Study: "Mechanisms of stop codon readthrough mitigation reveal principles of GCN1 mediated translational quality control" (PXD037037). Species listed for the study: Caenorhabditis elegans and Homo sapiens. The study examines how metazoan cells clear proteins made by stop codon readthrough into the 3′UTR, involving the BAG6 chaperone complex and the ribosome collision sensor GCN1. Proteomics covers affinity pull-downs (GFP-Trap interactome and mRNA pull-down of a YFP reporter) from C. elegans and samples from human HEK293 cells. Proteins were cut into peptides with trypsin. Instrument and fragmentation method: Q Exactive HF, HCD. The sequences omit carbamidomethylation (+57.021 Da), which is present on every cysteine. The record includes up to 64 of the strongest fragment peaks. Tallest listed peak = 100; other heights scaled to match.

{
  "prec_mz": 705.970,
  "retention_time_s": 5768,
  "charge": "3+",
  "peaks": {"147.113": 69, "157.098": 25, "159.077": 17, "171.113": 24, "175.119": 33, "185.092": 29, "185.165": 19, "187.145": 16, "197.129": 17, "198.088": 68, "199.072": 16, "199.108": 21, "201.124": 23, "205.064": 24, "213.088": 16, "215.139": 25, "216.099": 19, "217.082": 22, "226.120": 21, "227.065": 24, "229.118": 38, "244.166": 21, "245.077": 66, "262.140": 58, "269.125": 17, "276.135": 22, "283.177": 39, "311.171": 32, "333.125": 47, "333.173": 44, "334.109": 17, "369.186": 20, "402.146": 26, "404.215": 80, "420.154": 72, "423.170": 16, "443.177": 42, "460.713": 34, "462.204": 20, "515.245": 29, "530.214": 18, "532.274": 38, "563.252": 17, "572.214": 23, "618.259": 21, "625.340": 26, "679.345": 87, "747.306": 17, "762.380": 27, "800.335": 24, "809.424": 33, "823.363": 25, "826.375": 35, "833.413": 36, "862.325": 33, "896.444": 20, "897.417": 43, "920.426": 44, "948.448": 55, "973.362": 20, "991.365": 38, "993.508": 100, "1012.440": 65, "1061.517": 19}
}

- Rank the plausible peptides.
  M[Oxidation]GQSPTEDELDAM[Oxidation]FQAADK
Conf.: 99%
Other possibilities: nothing close

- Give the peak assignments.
    147.113 y1
  262.140 y2
  333.173 y3
  404.215 y4
  532.274 y5
  679.345 y6
  826.375 y7
  897.417 y8
  1012.440 y9
  800.335 y14^2
  205.064 b2
  333.125 b3
  420.154 b4
  618.259 b6
  747.306 b7
  862.325 b8
  991.365 b9
  515.245 y5-NH3
  762.380 y7-CH4SO
  833.413 y8-CH4SO
  948.448 y9-CH4SO
  269.125 b3-CH4SO
  402.146 b4-H2O
  973.362 b9-H2O
  157.098 SP-CO internal
  171.113 PT-CO internal
  185.092 SP internal
  198.088 QS-H2O internal
  199.108 PT internal
  201.124 LD-CO internal
  216.099 QS internal
  217.082 ED-CO internal
  227.065 ED-H2O internal
  229.118 LD internal
  245.077 ED internal
  276.135 FQ internal
  334.109 DAM[Oxidation] internal
  423.170 M[Oxidation]FQ internal
  443.177 PTED internal

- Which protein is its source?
  EF-hand domain-containing protein (cal-5, Q18136, Caenorhabditis elegans), residues 50 to 68.

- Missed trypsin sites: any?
  None present.